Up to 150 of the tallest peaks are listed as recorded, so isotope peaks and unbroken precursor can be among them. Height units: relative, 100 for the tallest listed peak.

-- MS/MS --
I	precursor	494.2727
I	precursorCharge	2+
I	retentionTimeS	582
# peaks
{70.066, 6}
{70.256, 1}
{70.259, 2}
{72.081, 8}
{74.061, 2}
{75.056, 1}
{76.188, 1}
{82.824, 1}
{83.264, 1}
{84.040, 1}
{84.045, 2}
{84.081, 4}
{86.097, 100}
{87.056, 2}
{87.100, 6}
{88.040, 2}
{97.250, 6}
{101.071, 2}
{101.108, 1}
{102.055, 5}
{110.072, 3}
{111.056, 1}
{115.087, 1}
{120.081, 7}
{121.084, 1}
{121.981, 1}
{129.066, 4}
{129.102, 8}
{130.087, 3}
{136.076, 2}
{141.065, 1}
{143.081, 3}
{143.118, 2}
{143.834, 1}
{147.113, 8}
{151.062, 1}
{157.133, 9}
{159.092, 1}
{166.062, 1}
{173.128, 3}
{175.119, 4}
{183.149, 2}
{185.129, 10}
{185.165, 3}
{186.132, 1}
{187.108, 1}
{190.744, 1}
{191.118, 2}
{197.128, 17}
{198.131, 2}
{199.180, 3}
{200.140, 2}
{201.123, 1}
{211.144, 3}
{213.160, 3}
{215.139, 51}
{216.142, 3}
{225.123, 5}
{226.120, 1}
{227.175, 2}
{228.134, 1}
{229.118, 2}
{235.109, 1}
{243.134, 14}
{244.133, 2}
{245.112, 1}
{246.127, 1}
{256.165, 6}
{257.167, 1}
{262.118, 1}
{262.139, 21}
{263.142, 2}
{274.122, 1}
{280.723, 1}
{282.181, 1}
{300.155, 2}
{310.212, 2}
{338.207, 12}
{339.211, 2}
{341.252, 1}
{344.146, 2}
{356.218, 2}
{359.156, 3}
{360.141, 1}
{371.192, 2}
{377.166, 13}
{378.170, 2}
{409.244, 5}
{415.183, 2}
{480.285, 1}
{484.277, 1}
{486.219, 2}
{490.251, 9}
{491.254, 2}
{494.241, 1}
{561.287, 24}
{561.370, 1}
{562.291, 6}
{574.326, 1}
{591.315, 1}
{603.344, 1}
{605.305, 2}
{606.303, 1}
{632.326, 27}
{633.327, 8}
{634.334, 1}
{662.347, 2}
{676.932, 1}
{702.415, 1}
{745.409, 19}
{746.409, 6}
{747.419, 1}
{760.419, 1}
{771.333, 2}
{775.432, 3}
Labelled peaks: 147.113 [y1+]; 262.139 [y2+]; 377.166 [y3+]; 490.251 [y4+]; 561.287 [y5+]; 632.326 [y6+]; 745.409 [y7+]; 243.134 [b2+]; 356.218 [b3+]; 129.102 [y1-H2O+]; 130.087 [y1-NH3+]; 245.112 [y2-NH3+]; 359.156 [y3-H2O+]; 360.141 [y3-NH3+]; 225.123 [b2-H2O+]; 338.207 [b3-H2O+]; 409.244 [b4-H2O+]; 480.285 [b5-H2O+]; 102.055 [a1+]; 215.139 [a2+]; 115.087 [int(AA-CO)]; 143.081 [int(AA)]; 157.133 [int(LA-CO)]; 185.129 [int(LA)]; 199.180 [int(IL-CO)]; 201.123 [int(LD-CO)]; 227.175 [int(IL)]; 229.118 [int(LD)]; 256.165 [int(LAA)]; 300.155 [int(ALD)]; 344.146 [int(LDD)]; 371.192 [int(AALD)]; 415.183 [int(ALDD)]; 84.045 [Imm-E-H2O]; 84.081 [Imm-K-NH3]; 86.097 [Imm-L/I]; 88.040 [Imm-D]; 101.108 [Imm-K]; 87.100 [Imm-L/I M+1]; 186.132 [int(LA) M+1]; 216.142 [a2+ M+1]; 257.167 [int(LAA) M+1]; 263.142 [y2+ M+1]; 339.211 [b3-H2O+ M+1]; 378.170 [y3+ M+1]; 491.254 [y4+ M+1]; 562.291 [y5+ M+1]; 633.327 [y6+ M+1]; 634.334 [y6+ M+2]; 746.409 [y7+ M+1]; 747.419 [y7+ M+2]
Assignment: EILAALDDK (confidence 99%)
Modifications: none | Precursor error: +2.4 ppm | Explained intensity: 76% | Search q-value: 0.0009 | Residues the ladder does not order: E1-I2

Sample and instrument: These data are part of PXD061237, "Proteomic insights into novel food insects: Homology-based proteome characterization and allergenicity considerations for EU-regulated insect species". Proteolysis was carried out with trypsin. The peptides were measured on Q Exactive HF.